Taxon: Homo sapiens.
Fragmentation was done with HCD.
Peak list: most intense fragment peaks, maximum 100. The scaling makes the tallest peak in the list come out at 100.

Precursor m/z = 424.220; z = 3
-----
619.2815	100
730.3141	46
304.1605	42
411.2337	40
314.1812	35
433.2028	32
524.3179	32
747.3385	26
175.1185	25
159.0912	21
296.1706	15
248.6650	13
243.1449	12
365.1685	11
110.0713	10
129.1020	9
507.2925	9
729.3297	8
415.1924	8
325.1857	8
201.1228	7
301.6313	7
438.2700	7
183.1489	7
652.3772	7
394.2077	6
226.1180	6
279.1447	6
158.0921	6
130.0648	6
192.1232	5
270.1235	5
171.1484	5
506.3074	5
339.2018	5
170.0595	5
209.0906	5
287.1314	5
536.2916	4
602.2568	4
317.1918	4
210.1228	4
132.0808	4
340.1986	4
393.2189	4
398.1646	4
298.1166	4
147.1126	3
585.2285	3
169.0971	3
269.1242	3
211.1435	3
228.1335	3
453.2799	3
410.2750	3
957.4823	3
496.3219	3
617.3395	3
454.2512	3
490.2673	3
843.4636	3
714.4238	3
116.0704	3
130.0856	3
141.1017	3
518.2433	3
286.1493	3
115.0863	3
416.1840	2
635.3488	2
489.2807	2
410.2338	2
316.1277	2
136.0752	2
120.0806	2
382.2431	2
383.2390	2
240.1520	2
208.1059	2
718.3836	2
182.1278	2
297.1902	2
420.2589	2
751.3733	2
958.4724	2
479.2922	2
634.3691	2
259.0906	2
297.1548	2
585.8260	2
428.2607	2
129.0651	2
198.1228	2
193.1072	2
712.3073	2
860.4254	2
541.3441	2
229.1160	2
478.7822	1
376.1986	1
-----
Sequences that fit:
- [Carbamyl]-AKAPIQWEER 99%
Mods: carbamylation on the N-terminus; Formula: C56H87N17O17; Intensity explained: 73%; Cleavages seen: 8 of 9; Taxon: Homo sapiens
Peak identities: internal AP-CO = 141.1017, y1-NH3 = 158.0921, imm W = 159.0912, internal AP = 169.0971, y1 = 175.1185, internal PI-CO = 183.1489, internal PI = 211.1435, b2-NH3 = 226.1180, b2 = 243.1449, internal EE = 259.0906, y2-H2O = 286.1493, y2-NH3 = 287.1314, b3-H2O = 296.1706, b3-NH3 = 297.1548, internal KAP = 297.1902, internal WE-H2O = 298.1166, y4-NH3++ = 301.6313, y2 = 304.1605, b3 = 314.1812, internal WE = 316.1277, internal PIQ = 339.2018, y5-H2O++ = 365.1685, a4 = 383.2390, b4-H2O = 393.2189, b4-NH3 = 394.2077, internal KAPI = 410.2750, b4 = 411.2337, y3-H2O = 415.1924, y3 = 433.2028, a5 = 496.3219, b5-H2O = 506.3074, b5-NH3 = 507.2925, b5 = 524.3179, y4-NH3 = 602.2568, y4 = 619.2815, b6-H2O = 634.3691, b6-NH3 = 635.3488, b6 = 652.3772, y5-H2O = 729.3297, y5-NH3 = 730.3141, y5 = 747.3385, y6 = 860.4254, y7 = 957.4823